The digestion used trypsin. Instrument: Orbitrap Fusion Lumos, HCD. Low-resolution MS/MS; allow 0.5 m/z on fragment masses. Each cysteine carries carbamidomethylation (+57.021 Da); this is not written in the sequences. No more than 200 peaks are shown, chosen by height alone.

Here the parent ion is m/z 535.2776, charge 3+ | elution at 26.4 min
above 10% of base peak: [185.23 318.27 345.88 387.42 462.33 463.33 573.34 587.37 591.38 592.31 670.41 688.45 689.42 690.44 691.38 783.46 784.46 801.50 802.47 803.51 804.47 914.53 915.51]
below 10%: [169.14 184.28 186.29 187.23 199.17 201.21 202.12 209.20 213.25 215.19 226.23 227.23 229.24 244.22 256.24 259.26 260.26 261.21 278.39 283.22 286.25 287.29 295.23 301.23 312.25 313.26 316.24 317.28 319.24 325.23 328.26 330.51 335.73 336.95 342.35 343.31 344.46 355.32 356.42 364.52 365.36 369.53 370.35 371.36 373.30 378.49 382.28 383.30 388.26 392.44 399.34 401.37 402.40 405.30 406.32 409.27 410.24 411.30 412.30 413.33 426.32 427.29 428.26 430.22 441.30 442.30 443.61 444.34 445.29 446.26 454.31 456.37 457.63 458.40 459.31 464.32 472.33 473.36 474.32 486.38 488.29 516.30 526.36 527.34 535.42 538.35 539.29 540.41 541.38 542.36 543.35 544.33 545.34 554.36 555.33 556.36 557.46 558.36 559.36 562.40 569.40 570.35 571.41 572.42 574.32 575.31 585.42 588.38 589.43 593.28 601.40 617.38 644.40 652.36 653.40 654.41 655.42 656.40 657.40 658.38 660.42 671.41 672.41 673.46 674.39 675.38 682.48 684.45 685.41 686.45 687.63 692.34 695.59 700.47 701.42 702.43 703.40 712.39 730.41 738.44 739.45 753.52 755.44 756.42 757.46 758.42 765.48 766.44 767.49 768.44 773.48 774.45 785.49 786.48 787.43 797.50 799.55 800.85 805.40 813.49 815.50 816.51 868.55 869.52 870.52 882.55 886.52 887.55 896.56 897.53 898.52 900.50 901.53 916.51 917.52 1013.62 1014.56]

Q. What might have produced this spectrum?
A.
#1 VDKEDTIIVEGSGNK (prob. 0.99)

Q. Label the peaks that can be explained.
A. {"187.23": "a2", "215.19": "b2", "261.21": "y2", "318.27": "y3", "343.31": "b3", "345.88": "y7++", "405.30": "y4", "406.32": "y4 M+1", "462.33": "y5", "463.33": "y5 M+1", "472.33": "b4", "473.36": "b4 M+1", "573.34": "y6-H2O", "587.37": "b5", "588.38": "b5 M+1", "591.38": "y6", "592.31": "y6 M+1", "670.41": "b6-H2O", "688.45": "b6", "689.42": "b6 M+1", "690.44": "y7", "691.38": "y7 M+1", "783.46": "b7-H2O", "784.46": "b7-H2O M+1", "801.50": "b7", "802.47": "b7 M+1", "803.51": "y8", "804.47": "y8 M+1", "896.56": "b8-H2O", "914.53": "b8", "915.51": "b8 M+1", "1013.62": "b9", "1014.56": "b9 M+1"}